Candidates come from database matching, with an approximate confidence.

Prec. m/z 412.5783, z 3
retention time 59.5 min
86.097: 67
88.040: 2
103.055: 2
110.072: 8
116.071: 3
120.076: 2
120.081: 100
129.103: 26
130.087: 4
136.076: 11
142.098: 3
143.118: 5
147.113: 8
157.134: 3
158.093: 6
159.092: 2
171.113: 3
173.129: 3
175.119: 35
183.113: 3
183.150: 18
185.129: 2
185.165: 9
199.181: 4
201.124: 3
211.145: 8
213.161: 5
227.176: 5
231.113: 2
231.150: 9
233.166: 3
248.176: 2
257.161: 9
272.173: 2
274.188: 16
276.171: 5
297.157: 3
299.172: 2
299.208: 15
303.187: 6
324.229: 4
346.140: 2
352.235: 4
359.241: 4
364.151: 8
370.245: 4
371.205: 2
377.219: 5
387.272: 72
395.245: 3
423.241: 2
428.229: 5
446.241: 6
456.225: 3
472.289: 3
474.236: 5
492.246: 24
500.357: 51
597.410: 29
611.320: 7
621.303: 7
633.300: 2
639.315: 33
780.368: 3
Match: KFTDFPLLVR
ID confidence: 0.99
Next best: -
Chemical formula: C60H94N14O14
Monoisotopic mass: 1234.7074 Da
Precursor error: +4.6 ppm
Share of listed intensity explained: 78%
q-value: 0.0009
Neutral mass: 1234.713 Da
Order not shown by the fragments: K1-F2
Explained peaks: 120.081: F immonium | 387.272: y3 | 86.097: L/I immonium | 500.357: y4 | 175.119: y1 | 639.315: b5 | 597.410: y5 | 492.246: b4 | 183.150: internal PL-CO | 274.188: y2 | 299.208: y5(2+) | 185.165: internal LV-CO | 257.161: y2-NH3 | 211.145: internal PL | 364.151: internal FTD | 621.303: b5-H2O | 611.320: a5 | 158.093: y1-NH3 | 377.219: b3 | 227.176: internal LL | 474.236: b4-H2O | 276.171: b2 | 213.161: internal LV | 370.245: y3-NH3 | 324.229: internal PLL | 199.181: internal LL-CO | 248.176: a2 | 346.140: internal FTD-H2O | 88.040: D immonium

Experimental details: Recorded for this sample: material: groundwater filter biomass (0.2 µm); setting: karstic carbonate rock aquifer groundwater; extract: phenol-chloroform protein extract, in-gel tryptic digest. Cleavage enzyme: trypsin. The mass spectrometer used was Q Exactive HF, with HCD as the fragmentation method.